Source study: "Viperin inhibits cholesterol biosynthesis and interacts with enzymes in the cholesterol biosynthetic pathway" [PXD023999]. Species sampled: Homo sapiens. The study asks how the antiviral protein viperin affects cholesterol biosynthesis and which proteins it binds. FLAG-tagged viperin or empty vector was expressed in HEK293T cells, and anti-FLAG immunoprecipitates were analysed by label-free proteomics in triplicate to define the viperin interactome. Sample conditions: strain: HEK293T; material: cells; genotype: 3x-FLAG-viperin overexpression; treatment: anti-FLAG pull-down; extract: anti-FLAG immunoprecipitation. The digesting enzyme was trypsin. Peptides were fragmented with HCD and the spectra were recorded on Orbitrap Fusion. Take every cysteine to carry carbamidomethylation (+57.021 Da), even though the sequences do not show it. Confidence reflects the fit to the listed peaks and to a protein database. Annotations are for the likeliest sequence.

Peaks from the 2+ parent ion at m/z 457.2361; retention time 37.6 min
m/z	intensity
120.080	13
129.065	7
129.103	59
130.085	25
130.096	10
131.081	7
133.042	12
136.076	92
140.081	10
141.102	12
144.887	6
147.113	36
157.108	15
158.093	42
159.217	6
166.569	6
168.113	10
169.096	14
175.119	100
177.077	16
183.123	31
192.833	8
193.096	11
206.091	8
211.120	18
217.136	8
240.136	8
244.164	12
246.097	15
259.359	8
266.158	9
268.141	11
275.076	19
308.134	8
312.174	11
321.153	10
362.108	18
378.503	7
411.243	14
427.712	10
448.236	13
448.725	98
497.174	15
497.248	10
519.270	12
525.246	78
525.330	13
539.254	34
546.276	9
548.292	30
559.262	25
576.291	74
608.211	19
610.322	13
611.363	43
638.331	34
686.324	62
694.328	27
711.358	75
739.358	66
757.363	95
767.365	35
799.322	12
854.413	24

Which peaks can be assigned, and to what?
175.119: y1; 539.254: y5; 686.324: y6; 757.363: y7; 519.270: b5; 576.291: b6; 739.358: b7; 157.108: y1-H2O; 158.093: y1-NH3; 321.153: y2-NH3; 211.120: b2-NH3; 559.262: b6-NH3; 548.292: a6; 711.358: a7; 448.236: p-H2O++; 448.725: p-NH3++; 120.080: immonium F; 136.076: immonium Y

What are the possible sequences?
1. RAFGSGYR (prob. 99%)

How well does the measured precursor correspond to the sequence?
By calculation the m/z is 457.2356, which means an error of +1.1 ppm.

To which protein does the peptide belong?
Eukaryotic translation initiation factor 4B (EIF4B, P23588), residues 279 to 286.

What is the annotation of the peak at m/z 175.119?
The ion observed at m/z 175.119 is y1. It represents the last residue (R), charge 1+.

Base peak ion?
The ion at m/z 175.119 is y1, corresponding to the last residue (R), charge 1+.